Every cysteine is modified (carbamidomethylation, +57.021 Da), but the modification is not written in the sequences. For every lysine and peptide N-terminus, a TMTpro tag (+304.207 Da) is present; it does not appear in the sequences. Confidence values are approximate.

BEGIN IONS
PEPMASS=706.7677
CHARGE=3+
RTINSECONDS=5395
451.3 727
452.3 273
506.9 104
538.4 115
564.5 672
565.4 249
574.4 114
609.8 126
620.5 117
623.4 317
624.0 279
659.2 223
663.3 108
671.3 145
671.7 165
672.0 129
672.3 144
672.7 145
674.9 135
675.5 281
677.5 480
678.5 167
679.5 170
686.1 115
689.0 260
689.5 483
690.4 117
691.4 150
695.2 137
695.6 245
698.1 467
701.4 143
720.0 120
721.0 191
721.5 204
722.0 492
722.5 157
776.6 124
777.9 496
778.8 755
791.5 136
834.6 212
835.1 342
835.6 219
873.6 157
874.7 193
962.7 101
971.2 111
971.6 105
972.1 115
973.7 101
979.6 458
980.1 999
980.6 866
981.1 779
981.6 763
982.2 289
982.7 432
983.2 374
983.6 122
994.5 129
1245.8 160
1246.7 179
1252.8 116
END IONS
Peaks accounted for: 451.3 y1 +K, 564.5 y2 +I, 677.5 y3 +I, 776.6 y4 +V, 873.6 y5 +P, 1245.8 b8, 623.4 b8++, 672.0 b9++ +P, 721.5 b10++ +V, 777.9 b11++ +I, 834.6 b12++ +I, 452.3 y1 isotope, 565.4 y2 isotope, 678.5 y3 isotope
Peptide: NRLPPEFSPVIIK
Chance of being right: 90%
Mass error: -2.1 ppm; Share of listed intensity explained: 25%; From protein: Constitutive coactivator of PPAR-gamma-like protein 1 (FAM120A, Q9NZB2); Neutral mass: 2117.281 Da

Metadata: The sample derives from Homo sapiens. The sample: material: cultured cells; extract: OOPS interface (RNA-bound proteins); mixed conditions: mesothelioma patient-derived cell lines 7T, 8T, 13T and healthy primary control cells. Digest: trypsin. Fragment spectra were generated by CID and measured on Orbitrap Fusion Lumos. Fragment masses are of low resolution, good to about 0.5 m/z.